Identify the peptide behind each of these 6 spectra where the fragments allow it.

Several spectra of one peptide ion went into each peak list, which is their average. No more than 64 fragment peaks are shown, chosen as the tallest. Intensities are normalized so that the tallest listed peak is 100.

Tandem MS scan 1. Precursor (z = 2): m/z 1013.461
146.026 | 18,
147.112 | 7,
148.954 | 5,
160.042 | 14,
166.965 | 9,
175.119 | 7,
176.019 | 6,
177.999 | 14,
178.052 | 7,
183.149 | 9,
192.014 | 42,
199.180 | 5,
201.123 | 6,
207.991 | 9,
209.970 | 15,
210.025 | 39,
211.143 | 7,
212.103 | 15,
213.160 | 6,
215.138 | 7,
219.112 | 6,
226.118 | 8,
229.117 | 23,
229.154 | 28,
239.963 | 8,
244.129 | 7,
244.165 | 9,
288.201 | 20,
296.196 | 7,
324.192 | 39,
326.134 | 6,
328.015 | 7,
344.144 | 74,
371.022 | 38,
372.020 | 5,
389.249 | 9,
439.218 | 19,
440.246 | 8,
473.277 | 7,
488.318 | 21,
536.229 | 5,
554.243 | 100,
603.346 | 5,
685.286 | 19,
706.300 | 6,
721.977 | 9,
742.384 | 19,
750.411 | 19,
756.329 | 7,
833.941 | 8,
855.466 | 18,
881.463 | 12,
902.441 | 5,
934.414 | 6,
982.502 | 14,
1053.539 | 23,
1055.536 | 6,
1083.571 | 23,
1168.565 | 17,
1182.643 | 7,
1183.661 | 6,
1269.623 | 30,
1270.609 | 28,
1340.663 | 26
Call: Q(-17.03)VIDDMATDATMFDVN(+0.98)KK, probability 90%
Annotation: 147.112 (y1); 1270.609 (y11); 324.192 (b3); 439.218 (b4); 554.243 (b5); 685.286 (b6); 756.329 (b7); 536.229 (b5-18); 296.196 (a3); 344.144 (internal IDD)

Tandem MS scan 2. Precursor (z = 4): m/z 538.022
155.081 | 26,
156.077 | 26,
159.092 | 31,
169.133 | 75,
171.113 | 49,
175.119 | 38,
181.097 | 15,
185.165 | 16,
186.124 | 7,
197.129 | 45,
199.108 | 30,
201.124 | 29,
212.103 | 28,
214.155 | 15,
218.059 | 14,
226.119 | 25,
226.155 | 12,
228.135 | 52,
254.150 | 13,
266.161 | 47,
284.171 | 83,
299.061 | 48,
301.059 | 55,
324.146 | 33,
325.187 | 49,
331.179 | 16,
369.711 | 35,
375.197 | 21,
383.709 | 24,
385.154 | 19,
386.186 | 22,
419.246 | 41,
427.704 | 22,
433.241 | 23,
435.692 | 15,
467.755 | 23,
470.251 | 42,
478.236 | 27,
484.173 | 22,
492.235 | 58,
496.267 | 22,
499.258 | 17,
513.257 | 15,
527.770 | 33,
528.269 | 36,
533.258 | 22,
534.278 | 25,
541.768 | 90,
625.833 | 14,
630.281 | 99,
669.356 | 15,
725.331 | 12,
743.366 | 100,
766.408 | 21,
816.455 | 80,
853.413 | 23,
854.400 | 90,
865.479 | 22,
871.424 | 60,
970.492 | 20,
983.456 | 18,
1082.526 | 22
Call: PTNKPN(+0.98)LVC(+57.02)GPVQIC(+57.02)WHK, probability 75%; alternatively PTN(+0.98)KPNLVC(+57.02)GPVQIC(+57.02)WHK, probability 20%
Positional isomers that this scan does not fully resolve.
Annotation under the best match: 284.171 (y2); 470.251 (y3); 630.281 (y4); 743.366 (y5); 871.424 (y6); 970.492 (y7); 534.278 (y8^2); 199.108 (b2); 766.408 (b7); 383.709 (b7^2); 865.479 (b8); 433.241 (b8^2); 513.257 (b9^2); 1082.526 (b10); 541.768 (b10^2); 266.161 (y2-18); 854.400 (y6-17); 427.704 (y6-17^2); 181.097 (b2-18); 375.197 (b7-17^2); 533.258 (b10-17^2); 171.113 (a2); 155.081 (internal GP); 169.133 (internal PV-28); 197.129 (internal PV); 218.059 (internal C(+57.02)G); 226.155 (internal KP); 228.135 (internal VQ); 254.150 (internal GPV); 324.146 (internal WH); 325.187 (internal PVQ); 484.173 (internal C(+57.02)WH); 159.092 (imm. W)

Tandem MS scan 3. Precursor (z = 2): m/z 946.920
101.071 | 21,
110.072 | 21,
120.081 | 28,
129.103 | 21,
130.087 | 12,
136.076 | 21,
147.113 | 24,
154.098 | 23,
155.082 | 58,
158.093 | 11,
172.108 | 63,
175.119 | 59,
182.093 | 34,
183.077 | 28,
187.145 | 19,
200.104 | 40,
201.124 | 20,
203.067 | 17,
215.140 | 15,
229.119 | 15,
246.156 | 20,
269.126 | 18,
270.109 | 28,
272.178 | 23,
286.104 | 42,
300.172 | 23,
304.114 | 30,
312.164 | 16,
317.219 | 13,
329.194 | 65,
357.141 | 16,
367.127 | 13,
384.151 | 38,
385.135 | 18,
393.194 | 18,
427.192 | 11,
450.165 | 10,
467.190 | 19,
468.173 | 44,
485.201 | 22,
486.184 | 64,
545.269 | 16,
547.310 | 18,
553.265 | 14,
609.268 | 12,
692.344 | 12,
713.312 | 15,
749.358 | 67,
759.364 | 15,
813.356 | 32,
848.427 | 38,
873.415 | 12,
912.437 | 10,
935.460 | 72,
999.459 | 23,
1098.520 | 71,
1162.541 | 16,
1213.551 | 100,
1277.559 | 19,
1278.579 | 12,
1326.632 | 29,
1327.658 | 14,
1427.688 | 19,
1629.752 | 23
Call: QASDTIDYSVGFTDM(+15.99)AR, probability 99%
Annotation: 175.119 (y1); 246.156 (y2); 393.194 (y3); 609.268 (y5); 813.356 (y7); 912.437 (y8); 999.459 (y9); 1277.559 (y11); 200.104 (b2); 158.093 (y1-17); 329.194 (y3-64); 545.269 (y5-64); 692.344 (y6-64); 749.358 (y7-64); 848.427 (y8-64); 935.460 (y9-64); 1098.520 (y10-64); 1213.551 (y11-64); 1326.632 (y12-64); 1427.688 (y13-64); 1629.752 (y15-64); 182.093 (b2-18); 183.077 (b2-17); 269.126 (b3-18); 270.109 (b3-17); 384.151 (b4-18); 385.135 (b4-17); 485.201 (b5-18); 486.184 (b5-17); 713.312 (b7-18); 101.071 (a1); 172.108 (a2); 286.104 (internal SDT-18); 304.114 (internal SDT); 120.081 (imm. F); 136.076 (imm. Y); 1278.579 (y11 iso1)

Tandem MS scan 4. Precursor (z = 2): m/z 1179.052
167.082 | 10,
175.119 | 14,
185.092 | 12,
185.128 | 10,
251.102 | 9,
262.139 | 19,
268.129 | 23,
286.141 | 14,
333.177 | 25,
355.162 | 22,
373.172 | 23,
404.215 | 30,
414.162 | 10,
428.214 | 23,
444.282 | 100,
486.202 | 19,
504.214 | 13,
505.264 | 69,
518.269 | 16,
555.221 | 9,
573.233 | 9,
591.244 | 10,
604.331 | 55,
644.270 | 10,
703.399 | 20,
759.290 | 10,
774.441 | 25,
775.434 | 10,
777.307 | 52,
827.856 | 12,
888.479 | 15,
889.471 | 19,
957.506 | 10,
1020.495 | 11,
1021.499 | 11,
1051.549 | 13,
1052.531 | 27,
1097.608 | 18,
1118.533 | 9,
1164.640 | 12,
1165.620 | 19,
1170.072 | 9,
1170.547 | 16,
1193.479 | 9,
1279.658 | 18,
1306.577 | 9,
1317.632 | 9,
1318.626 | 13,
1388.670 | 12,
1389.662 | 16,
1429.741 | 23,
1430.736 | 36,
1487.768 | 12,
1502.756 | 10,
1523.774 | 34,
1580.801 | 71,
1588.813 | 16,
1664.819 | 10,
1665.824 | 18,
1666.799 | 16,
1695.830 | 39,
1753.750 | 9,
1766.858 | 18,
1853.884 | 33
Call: PSTSMSADGPFN(+0.98)LYNAVVTAADK, probability 98%
Annotation: 262.139 (y2); 333.177 (y3); 404.215 (y4); 505.264 (y5); 604.331 (y6); 703.399 (y7); 774.441 (y8); 888.479 (y9); 1051.549 (y10); 1164.640 (y11); 1279.658 (y12); 1523.774 (y14); 1580.801 (y15); 1695.830 (y16); 1766.858 (y17); 1853.884 (y18); 185.092 (b2); 286.141 (b3); 373.172 (b4); 504.214 (b5); 591.244 (b6); 777.307 (b8); 1193.479 (b12); 1306.577 (b13); 167.082 (b2-18); 268.129 (b3-18); 355.162 (b4-18); 486.202 (b5-18); 573.233 (b6-18); 644.270 (b7-18); 759.290 (b8-18); 1170.547 (parent-17^2); 775.434 (y8 iso1)

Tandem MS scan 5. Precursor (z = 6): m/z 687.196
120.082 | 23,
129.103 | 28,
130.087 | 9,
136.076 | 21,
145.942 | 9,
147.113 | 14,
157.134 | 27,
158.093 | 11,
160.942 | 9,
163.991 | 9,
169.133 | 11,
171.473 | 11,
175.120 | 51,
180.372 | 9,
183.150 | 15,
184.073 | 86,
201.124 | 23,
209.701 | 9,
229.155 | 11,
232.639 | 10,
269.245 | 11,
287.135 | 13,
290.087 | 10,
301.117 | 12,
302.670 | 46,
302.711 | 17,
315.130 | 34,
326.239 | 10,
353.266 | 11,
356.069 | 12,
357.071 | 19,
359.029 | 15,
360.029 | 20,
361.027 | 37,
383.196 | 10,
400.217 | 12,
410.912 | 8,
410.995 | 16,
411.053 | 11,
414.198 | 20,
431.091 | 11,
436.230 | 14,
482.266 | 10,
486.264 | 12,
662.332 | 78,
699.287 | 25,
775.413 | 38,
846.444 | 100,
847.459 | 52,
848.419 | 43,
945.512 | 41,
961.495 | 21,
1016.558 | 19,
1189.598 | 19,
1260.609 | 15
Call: QN(+0.98)LDATAIN(+0.98)QIHALISAQGVN(+0.98)EIISKIGADAVALPENFR, probability 60%
Annotation: 175.120 (y1); 436.230 (y3); 662.332 (y5); 775.413 (y6); 846.444 (y7); 945.512 (y8); 1016.558 (y9); 158.093 (y1-17); 287.135 (internal SAQ); 315.130 (internal GADA); 400.217 (internal ISAQ); 120.082 (imm. F); 847.459 (y7 iso1)

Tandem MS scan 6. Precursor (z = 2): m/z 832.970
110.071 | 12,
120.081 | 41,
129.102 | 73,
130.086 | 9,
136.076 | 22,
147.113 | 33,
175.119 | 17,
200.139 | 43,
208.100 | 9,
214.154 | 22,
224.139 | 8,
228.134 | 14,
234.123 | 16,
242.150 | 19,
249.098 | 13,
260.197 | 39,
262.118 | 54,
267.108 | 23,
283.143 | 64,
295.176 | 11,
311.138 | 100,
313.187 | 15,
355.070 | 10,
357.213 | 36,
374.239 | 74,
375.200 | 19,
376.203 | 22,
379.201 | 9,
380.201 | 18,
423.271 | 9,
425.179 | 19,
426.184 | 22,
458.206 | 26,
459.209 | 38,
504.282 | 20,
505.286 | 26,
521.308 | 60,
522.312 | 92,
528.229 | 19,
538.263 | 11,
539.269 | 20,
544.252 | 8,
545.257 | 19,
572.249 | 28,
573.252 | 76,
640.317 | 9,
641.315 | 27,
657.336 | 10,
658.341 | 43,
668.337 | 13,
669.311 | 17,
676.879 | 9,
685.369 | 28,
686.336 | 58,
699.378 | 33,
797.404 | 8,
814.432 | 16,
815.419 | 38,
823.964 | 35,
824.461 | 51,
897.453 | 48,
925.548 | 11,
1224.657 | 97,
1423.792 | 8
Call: QIAKPSDLIPELQGR, probability 90%
Annotation: 175.119 (y1); 699.378 (y6); 925.548 (y8); 1224.657 (y11); 676.879 (y12^2); 1423.792 (y13); 242.150 (b2); 313.187 (b3); 224.139 (b2-18); 295.176 (b3-18); 423.271 (b4-18); 521.308 (b5-17); 214.154 (a2); 823.964 (parent-18^2); 824.461 (parent-17^2)

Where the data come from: The sample originates from Escherichia coli. Peptides were fragmented with HCD.